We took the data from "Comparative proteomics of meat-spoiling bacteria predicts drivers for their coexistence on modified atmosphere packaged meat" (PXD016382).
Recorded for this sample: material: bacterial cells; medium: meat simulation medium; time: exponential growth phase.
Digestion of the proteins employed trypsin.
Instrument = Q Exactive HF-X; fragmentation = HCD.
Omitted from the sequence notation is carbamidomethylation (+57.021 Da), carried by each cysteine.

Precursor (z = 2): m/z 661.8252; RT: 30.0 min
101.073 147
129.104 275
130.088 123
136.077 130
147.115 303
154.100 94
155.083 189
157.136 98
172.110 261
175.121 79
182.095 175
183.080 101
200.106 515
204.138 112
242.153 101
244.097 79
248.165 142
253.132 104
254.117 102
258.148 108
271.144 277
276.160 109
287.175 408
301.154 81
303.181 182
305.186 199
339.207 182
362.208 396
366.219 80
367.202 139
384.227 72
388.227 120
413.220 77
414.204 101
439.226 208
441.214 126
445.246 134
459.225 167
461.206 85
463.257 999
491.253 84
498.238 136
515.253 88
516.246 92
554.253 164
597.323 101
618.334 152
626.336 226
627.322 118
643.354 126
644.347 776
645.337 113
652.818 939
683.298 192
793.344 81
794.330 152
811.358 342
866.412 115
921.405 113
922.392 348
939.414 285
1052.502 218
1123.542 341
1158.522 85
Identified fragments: {"prec-H2O++": 652.818, "b(2)+": 200.106, "y(7)-NH3+": 922.392, "y(6)+": 811.358, "y(9)+": 1123.542, "y(1)+": 147.115, "y(7)+": 939.414, "b(3)+": 271.144, "y(1)-H2O+": 129.104, "a(2)+": 172.110, "y(8)+": 1052.502, "y(3)+": 439.226, "y(5)+": 683.298, "b(2)-H2O+": 182.095, "y(4)+": 554.253, "y(6)-NH3+": 794.330, "a(1)+": 101.073, "b(4)-NH3+": 367.202, "immonium Y": 136.077, "y(1)-NH3+": 130.088, "b(8)-H2O+": 866.412, "y(7)-H2O+": 921.405, "y(2)+": 276.160, "y(2)-H2O+": 258.148, "b(3)-H2O+": 253.132, "b(3)-NH3+": 254.117, "b(2)-NH3+": 183.080, "int(LQ)": 242.153, "y(7)-H2O++": 461.206, "b(10)-H2O+": 1158.522, "y(6)-H2O+": 793.344, "b(4)-H2O+": 366.219, "b(4)+": 384.227}
Putative peptide: QAALQQEDYEK
Match confidence: firm, 99%
Next best: none close
PTMs: none | Formula: C56H87N15O22 | Error: +15.7 ppm | Cleavages seen: 9 of 10 | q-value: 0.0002 | Protein: ATP-dependent Clp protease ATP-binding subunit (RAK27_07460, A0AAW9K242) | Residues: 366-376 | Species: Carnobacterium maltaromaticum